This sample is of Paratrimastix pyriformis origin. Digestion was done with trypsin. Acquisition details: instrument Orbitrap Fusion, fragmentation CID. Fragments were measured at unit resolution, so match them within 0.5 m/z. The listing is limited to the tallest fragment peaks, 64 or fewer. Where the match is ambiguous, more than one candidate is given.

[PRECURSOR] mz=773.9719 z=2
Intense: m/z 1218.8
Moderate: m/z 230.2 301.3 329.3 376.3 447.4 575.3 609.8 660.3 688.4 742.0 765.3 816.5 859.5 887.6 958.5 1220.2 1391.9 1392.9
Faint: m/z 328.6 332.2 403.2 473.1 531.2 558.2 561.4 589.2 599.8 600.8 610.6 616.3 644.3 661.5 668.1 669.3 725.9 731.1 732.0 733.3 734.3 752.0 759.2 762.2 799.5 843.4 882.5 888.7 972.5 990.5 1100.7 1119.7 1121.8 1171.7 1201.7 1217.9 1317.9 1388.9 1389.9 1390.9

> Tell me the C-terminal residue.
It is lysine (K).

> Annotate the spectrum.
301.3 → a1
329.3 → b1
376.3 → y1
447.4 → y2
575.3 → y3
589.2 → b3
609.8 → y9++
660.3 → b4
661.5 → b4 isotope
688.4 → y4
799.5 → y5-NH3
816.5 → y5
859.5 → b6
887.6 → y6
888.7 → y6 isotope
958.5 → y7
972.5 → b7
1100.7 → b8
1121.8 → y8
1171.7 → b9
1201.7 → y9-NH3
1218.8 → y9

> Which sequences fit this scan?
[+229.1629]-VPYAAQLQAK[+229.1629] [0.99]